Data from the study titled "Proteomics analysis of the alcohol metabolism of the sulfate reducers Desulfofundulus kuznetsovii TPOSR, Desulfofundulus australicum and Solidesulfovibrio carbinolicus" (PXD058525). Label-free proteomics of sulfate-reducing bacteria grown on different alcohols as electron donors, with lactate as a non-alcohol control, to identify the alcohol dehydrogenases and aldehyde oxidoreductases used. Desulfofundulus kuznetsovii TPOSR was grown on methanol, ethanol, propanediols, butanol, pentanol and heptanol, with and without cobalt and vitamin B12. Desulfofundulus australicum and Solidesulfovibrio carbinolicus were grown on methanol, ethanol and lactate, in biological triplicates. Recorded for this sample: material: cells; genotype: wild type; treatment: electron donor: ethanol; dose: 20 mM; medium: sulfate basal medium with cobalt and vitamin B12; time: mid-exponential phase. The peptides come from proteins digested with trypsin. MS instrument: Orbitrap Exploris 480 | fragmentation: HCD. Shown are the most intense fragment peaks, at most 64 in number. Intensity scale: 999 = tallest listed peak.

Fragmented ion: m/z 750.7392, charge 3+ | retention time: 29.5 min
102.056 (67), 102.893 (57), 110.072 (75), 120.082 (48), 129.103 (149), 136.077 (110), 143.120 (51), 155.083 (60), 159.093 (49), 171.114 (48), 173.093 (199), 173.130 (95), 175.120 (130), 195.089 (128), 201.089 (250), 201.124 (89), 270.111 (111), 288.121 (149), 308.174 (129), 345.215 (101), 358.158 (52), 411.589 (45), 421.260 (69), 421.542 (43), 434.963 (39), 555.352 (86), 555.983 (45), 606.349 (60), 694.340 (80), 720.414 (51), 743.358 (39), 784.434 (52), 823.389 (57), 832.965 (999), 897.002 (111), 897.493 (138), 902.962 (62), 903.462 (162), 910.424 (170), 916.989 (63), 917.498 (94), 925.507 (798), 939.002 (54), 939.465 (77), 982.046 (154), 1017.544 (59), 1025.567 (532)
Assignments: immonium E (102.056) | immonium Y (136.077) | int. LG-CO (143.120) | int. LG (171.114) | a2 (173.093) | int. SL-CO (173.130) | y1 (175.120) | b2 (201.089) | int. SL (201.124) | b3-H2O (270.111) | b3 (288.121) | y9^2+ (606.349) | y11^2+ (720.414) | y12^2+ (784.434) | y13^2+ (832.965) | y14^2+ (897.002) | y15-NH3^2+ (916.989) | y15-NH3^2+ iso1 (917.498) | y15^2+ (925.507) | y16^2+ (982.046) | y17^2+ (1025.567)
Rank 1: AESLGQPQLDRIYYEALKR (prob. 0.99)
Modified residues: none | Formula: C100H160N28O31 | Share of listed intensity explained: 67% | Protein match: ATPase (C3Y92_05965, A0A4P6HI36) | Neutral mass: 2249.196 Da | Residues whose order the peaks leave open: A1-E2, L9-D10, R11-K18